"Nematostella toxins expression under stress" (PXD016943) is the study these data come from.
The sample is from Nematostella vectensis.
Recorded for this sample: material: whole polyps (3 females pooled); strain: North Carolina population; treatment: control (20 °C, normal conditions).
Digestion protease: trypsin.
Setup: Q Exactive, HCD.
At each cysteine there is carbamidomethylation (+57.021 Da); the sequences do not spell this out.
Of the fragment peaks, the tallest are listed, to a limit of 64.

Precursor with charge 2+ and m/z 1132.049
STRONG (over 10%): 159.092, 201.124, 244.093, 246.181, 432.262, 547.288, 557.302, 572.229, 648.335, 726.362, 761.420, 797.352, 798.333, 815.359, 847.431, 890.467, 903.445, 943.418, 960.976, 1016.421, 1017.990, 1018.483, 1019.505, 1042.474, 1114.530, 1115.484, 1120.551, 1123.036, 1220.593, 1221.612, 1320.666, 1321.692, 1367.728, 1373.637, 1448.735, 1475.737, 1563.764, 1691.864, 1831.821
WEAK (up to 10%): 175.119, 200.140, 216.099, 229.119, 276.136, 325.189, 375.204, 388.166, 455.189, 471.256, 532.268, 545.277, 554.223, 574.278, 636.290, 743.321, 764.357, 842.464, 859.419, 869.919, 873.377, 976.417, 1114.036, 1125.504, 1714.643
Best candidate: EVDNNKDGAVTTEELTDWVK
Conf.: 99%
Modified residues: none; Share of listed intensity explained: 73%; Bonds covered: 15 of 19; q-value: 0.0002; Observed mass: 2262.083 Da
Fragment matches: y2 (246.181) | y3 (432.262) | y4 (547.288) | y5 (648.335) | y6 (761.420) | y7 (890.467) | y8 (1019.505) | y9 (1120.551) | y10 (1221.612) | y11 (1320.666) | y13 (1448.735) | y14 (1563.764) | y15 (1691.864) | y16++ (903.445) | y18++ (1017.990) | b2 (229.119) | b5 (572.229) | b7 (815.359) | b9 (943.418) | b10 (1042.474) | b13 (1373.637) | b17 (1831.821) | b5-H2O (554.223) | b7-H2O (797.352) | b7-NH3 (798.333) | b11-H2O (1125.504) | b14-NH3++ (743.321) | a2 (201.124) | prec-H2O++ (1123.036) | int. DGA (244.093) | W immonium (159.092)